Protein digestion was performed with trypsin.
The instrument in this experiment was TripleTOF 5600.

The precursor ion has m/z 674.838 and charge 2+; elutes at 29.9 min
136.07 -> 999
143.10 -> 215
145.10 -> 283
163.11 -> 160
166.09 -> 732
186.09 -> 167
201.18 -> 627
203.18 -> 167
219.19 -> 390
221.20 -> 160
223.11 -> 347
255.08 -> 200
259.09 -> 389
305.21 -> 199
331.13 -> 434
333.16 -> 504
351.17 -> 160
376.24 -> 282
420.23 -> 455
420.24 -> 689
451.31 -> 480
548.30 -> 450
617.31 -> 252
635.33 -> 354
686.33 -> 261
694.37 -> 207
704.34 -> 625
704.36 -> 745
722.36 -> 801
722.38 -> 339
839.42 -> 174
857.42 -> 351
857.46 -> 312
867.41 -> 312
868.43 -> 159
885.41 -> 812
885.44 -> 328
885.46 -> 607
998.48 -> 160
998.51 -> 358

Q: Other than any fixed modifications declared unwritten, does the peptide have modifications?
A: Yes. Reportable: an iTRAQ 8-plex tag on the N-terminus.

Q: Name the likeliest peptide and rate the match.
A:
1. (+304.21)-DQSSYLQGF (very strong)

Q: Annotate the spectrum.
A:
- immonium Y, 136.07
- y1, 166.09
- int(QG), 186.09
- y2, 223.11
- y3-H2O, 333.16
- y3, 351.17
- b1, 420.24
- b2, 548.30
- b3-H2O, 617.31
- b3, 635.33
- a4, 694.37
- b4-H2O, 704.36
- b4, 722.36
- b5-H2O, 867.41
- b5, 885.44
- b6, 998.51

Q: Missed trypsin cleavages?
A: There are none.

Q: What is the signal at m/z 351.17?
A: m/z 351.17 = y3; the last 3 residues (QGF), charge 1+.

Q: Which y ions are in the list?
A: y1, y2 and y3.